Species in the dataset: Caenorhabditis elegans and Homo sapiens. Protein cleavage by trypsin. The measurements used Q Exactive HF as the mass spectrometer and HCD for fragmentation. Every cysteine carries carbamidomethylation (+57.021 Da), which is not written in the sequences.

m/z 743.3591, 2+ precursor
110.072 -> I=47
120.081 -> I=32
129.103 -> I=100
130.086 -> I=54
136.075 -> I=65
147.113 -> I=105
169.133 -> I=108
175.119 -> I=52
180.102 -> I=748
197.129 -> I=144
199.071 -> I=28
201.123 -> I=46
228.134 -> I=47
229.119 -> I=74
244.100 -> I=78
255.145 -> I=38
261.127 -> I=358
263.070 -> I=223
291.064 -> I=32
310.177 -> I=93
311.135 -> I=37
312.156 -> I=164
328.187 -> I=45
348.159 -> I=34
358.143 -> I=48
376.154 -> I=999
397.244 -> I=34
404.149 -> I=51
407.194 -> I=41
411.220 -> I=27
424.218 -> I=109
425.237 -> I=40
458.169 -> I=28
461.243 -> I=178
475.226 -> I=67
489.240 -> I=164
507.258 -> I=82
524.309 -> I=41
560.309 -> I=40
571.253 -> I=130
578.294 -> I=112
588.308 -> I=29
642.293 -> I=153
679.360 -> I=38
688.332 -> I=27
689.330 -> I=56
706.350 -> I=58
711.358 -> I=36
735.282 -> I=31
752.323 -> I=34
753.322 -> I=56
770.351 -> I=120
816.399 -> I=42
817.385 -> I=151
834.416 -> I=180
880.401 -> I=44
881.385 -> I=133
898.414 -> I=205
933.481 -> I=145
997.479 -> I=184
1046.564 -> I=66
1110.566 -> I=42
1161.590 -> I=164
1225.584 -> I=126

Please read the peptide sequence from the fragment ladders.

The neutral mass is 1484.704 Da for the 2+ precursor at m/z 743.3591.

y-ion series, C-terminus onward, starting at 19.018 (water plus a proton):
y1 147.113: +128.095 = K
y2 310.177: +163.064 = Y
y3 424.218: +114.041 = N
y4 571.253: +147.035 = M(+15.99)
y5 642.293: +71.040 = A
y6 770.351: +128.058 = Q
y7 898.414: +128.063 = Q
y8 997.479: +99.065 = V
y9 1110.566: +113.087 = L/I
y10 1225.584: +115.018 = D
From the final y ion to the whole peptide (MH+): 260.13 = a gap that may be L/I + M(+15.99), or P + Y (this step gives no order)

We read the b series from the N-terminus, starting from a proton (1.007):
b2 261.127: +260.120 = a gap that may be L/I + M(+15.99), or P + Y (this step gives no order)
b3 376.154: +115.027 = D
b4 489.240: +113.086 = L/I
b5 588.308: +99.068 = V

These singly charged ions give only part of the sequence: {260.120}DLVQQAM[+15.9949]NYK. L = Leu or Ile.

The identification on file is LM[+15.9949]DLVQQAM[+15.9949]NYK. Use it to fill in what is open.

LM[+15.9949] weighs 260.119, for the gap of 260.120.
Peptide mass: 1484.700 Da (calculated).

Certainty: 99%
Assigned peaks: 376.154 b3; 261.127 b2; 263.070 internal M[+15.9949]D; 898.414 y7; 997.479 y8; 834.416 y7-CH4SO; 461.243 a4; 1161.590 y10-CH4SO; 312.156 b3-CH4SO; 489.240 b4; 642.293 y5; 933.481 y8-CH4SO; 197.129 b2-CH4SO; 881.385 y7-NH3; 571.253 y4; 1225.584 y10; 770.351 y6; 578.294 y5-CH4SO; 424.218 y3; 147.113 y1; 129.103 y1-H2O; 310.177 y2; 507.258 y4-CH4SO; 229.119 internal DL; 475.226 internal M[+15.9949]DLV; 1046.564 y9-CH4SO; 136.075 imm Y; 706.350 y6-CH4SO; 753.322 y6-NH3; 130.086 y1-NH3; 358.143 b3-H2O; 228.134 internal VQ; 201.123 internal DL-CO; 328.187 internal DLV; 1110.566 y9; 524.309 b5-CH4SO; 407.194 y3-NH3; 425.237 b4-CH4SO; 560.309 a5; 711.358 precursor-CH4SO 2+; 348.159 a3; 588.308 b5